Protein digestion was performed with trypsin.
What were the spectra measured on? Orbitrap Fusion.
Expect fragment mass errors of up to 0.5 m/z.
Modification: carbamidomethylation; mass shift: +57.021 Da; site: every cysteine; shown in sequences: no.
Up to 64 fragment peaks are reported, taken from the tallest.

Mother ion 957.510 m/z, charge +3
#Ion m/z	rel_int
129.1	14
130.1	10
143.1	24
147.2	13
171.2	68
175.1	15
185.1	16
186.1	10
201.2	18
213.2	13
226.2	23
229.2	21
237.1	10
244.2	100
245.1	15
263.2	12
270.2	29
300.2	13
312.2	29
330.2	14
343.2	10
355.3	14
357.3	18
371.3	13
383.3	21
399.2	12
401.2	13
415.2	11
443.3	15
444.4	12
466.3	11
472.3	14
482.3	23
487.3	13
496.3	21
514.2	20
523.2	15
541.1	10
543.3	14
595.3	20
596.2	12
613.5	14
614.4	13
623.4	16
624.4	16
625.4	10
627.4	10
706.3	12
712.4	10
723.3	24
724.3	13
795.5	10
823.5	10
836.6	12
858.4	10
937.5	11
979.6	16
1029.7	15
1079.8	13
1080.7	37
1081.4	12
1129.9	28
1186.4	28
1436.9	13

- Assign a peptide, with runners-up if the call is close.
  - VAVETLVTTGQVHVAGEVTTTAYADIPK (99%)

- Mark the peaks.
  147.2 → y1
244.2 → y2
357.3 → y3
472.3 → y4
543.3 → y5
706.3 → y6
979.6 → y9
1080.7 → y10
1436.9 → y14
1029.7 → y20 2+
1129.9 → y22 2+
1186.4 → y23 2+
171.2 → b2
270.2 → b3
399.2 → b4
613.5 → b6
712.4 → b7
129.1 → y1-H2O
226.2 → y2-H2O
482.3 → b5-H2O
595.3 → b6-H2O
795.5 → b8-H2O
937.5 → b19-H2O 2+
143.1 → a2
371.3 → a4

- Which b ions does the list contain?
  b2, b3, b4, b6 and b7.

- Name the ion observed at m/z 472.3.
  The annotation at m/z 472.3 is y4, which stands for the last 4 residues (DIPK), charge 1+.

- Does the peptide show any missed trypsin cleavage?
  No missed cleavages.

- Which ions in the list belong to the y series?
  y1, y2, y3, y4, y5, y6, y9, y10, y14, y20, y22 and y23.